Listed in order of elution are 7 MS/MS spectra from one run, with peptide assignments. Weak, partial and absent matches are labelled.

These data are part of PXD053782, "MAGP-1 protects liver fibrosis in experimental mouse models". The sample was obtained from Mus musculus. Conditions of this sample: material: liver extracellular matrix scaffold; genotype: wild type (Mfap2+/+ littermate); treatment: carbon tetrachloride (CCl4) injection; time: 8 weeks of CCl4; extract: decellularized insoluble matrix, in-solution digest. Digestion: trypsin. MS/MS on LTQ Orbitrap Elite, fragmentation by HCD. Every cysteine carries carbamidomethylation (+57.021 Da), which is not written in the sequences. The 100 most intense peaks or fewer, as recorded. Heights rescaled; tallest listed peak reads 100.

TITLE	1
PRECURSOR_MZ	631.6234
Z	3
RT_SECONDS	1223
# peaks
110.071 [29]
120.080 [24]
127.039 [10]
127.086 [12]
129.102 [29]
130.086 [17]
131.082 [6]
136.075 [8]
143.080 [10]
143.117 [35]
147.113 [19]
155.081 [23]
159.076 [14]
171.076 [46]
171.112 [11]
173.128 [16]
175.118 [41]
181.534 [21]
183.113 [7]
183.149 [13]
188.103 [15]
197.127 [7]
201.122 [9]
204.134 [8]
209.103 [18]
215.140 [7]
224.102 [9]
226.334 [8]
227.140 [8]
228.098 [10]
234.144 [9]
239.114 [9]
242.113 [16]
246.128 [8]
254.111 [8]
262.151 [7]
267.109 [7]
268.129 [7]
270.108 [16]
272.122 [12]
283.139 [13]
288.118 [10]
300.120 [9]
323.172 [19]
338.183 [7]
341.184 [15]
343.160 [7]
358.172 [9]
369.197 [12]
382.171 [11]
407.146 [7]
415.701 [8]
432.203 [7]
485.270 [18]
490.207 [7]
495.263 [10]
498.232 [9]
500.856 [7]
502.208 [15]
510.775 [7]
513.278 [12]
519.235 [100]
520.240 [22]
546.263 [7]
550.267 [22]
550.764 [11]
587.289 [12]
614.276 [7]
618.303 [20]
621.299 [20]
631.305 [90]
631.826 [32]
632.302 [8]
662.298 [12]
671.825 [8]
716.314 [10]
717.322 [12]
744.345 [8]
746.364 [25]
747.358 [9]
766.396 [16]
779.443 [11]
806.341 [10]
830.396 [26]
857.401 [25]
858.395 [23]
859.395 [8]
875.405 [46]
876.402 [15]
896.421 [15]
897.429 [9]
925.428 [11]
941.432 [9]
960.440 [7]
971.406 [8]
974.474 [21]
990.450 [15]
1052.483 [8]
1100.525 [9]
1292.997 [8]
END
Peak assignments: none made
Proposed peptides: no confident match

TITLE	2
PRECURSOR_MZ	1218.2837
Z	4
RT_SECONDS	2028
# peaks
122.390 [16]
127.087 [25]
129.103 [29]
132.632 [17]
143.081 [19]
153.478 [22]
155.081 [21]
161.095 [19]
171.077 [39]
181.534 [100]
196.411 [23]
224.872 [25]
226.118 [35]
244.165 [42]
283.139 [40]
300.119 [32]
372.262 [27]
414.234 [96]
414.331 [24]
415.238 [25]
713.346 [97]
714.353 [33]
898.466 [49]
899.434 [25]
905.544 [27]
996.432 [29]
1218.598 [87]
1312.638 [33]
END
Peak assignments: none made
Proposed peptides: no confident match

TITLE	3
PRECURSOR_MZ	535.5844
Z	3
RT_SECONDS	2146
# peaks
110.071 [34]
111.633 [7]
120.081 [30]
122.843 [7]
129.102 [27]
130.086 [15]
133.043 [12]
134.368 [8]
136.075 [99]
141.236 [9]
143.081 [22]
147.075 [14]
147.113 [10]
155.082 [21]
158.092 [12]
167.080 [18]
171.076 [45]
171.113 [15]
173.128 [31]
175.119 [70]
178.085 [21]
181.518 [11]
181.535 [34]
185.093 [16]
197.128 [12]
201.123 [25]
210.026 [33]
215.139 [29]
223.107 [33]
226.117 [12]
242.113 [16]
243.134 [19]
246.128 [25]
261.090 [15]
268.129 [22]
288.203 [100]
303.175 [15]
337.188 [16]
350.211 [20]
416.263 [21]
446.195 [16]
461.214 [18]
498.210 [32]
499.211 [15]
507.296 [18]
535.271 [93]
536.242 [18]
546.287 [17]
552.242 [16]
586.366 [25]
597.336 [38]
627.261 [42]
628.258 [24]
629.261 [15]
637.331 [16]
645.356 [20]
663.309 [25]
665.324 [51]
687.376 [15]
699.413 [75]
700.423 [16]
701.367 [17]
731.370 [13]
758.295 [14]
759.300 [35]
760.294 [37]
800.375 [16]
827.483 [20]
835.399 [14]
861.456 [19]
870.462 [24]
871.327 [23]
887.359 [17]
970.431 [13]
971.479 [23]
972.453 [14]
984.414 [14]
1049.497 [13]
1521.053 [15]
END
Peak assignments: none made
Proposed peptides: unidentified

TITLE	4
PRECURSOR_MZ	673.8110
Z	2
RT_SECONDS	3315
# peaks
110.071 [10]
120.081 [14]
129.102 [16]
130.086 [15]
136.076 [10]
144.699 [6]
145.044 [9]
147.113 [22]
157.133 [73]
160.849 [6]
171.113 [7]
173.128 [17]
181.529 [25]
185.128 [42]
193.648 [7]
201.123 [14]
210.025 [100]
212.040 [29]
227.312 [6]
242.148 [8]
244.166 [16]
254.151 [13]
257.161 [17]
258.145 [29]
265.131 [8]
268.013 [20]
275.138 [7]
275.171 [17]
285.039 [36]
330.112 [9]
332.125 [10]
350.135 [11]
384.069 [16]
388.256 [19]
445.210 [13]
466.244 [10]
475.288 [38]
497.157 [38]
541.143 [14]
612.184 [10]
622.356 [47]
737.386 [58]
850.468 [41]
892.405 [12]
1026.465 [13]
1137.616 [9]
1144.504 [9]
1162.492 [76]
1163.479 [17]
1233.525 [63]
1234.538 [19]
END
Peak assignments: none made
Proposed peptides: no reliable match

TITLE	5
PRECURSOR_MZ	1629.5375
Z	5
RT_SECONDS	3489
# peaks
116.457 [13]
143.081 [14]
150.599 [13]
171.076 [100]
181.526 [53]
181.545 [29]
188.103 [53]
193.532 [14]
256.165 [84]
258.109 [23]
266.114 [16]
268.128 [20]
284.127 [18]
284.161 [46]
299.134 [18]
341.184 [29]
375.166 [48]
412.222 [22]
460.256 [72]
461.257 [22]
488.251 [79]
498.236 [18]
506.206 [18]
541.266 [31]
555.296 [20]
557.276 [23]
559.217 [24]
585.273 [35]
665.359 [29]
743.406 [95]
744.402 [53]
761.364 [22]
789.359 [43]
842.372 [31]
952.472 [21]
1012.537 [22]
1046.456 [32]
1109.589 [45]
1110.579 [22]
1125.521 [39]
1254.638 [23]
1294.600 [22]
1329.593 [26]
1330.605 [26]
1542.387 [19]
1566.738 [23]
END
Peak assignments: none made
Proposed peptides: unidentified

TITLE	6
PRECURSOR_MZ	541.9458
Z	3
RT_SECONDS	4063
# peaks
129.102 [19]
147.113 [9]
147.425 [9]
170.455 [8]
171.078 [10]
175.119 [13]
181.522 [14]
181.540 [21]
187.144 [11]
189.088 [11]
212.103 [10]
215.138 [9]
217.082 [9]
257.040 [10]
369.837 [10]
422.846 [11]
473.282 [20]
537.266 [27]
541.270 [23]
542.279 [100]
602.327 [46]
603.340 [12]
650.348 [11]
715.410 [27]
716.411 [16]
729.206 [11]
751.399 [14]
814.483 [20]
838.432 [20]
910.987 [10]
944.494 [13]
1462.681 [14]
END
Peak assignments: 129.10 y(1)-H2O | 147.11 y(1) | 189.09 a(2) | 217.08 b(2) | 537.27 y(4) | 650.35 y(5) | 751.40 y(6) | 838.43 y(7)
Proposed peptides:
1. TDVTQQLSTLFQDK	90%
Intensity explained: 21%; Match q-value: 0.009; Protein: Apolipoprotein A-IV (Apoa4, P06728); Residues: 52-65
Looks chimeric with: LAGTQPLEVLEAVQR (3+), giving 175.12 y(1) | 473.28 y(4) | 602.33 y(5) | 715.41 y(6) | 814.48 y(7)

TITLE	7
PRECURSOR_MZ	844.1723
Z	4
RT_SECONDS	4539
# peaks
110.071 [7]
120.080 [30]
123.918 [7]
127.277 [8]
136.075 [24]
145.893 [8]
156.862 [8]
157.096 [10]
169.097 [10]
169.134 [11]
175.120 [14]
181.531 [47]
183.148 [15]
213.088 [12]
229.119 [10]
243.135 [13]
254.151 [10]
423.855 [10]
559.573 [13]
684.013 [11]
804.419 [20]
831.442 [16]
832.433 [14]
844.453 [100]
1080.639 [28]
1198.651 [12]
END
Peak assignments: none made
Proposed peptides: no confident match